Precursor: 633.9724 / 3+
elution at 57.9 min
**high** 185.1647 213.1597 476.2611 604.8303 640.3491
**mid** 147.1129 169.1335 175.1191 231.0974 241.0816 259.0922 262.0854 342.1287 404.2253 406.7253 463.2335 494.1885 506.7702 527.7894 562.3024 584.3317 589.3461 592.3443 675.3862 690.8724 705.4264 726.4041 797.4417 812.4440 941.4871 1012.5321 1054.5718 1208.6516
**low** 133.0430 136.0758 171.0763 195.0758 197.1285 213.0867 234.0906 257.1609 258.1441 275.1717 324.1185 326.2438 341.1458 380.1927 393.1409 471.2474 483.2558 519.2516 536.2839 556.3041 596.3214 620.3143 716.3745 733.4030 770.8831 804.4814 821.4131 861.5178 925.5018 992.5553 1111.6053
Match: EETC[Carbamidomethyl]TAPVSQAHLPGFR
Confidence: 0.99
Other possibilities: nothing close
Formula: C81H126N24O27S
Calculated mass: 1898.8945 Da
Bonds covered: 13 of 16
From protein: Uncharacterized protein (GL50803_0010882, A8BPD9)
Protein's organism: Giardia intestinalis
Order not fixed by the main ion series: P14-F16
Ions assigned:
| m/z | ion |
|---|---|
| 175.1191 | y1 |
| 476.2611 | y4 |
| 589.3461 | y5 |
| 726.4041 | y6 |
| 797.4417 | y7 |
| 925.5018 | y8 |
| 1012.5321 | y9 |
| 506.7702 | y9^2 |
| 1111.6053 | y10 |
| 556.3041 | y10^2 |
| 1208.6516 | y11 |
| 604.8303 | y11^2 |
| 640.3491 | y12^2 |
| 690.8724 | y13^2 |
| 770.8831 | y14^2 |
| 821.4131 | y15^2 |
| 259.0922 | b2 |
| 596.3214 | y11-NH3^2 |
| 241.0816 | b2-H2O |
| 342.1287 | b3-H2O |
| 231.0974 | a2 |
| 169.1335 | int PV-CO |
| 197.1285 | int PV |
| 234.0906 | int TC[Carbamidomethyl]-CO |
| 262.0854 | int TC[Carbamidomethyl] |
| 483.2558 | int PVSQA |
| 620.3143 | int PVSQAH |
| 133.0430 | imm C(cam) |

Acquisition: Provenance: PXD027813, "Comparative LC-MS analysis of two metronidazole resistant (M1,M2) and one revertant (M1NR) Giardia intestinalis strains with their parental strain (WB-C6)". The sample analysed here came from Giardia lamblia ATCC 50803. Proteomic comparison of two UV-mutagenesis-derived, in vitro selected metronidazole-resistant Giardia intestinalis lines (M1, M2) and a spontaneous sensitive revertant (M1NR) with their parental line WB-C6, to find changes underlying metronidazole resistance. Four replicates per line were grown without metronidazole; M1 was also grown with 20 µM metronidazole. Sample details: material: trophozoite cells; medium: TYI-S-33; strain: WB-C6; genotype: parental, metronidazole sensitive. Enzyme: trypsin. Instrument used: Q Exactive Plus. Fragmentation used: HCD.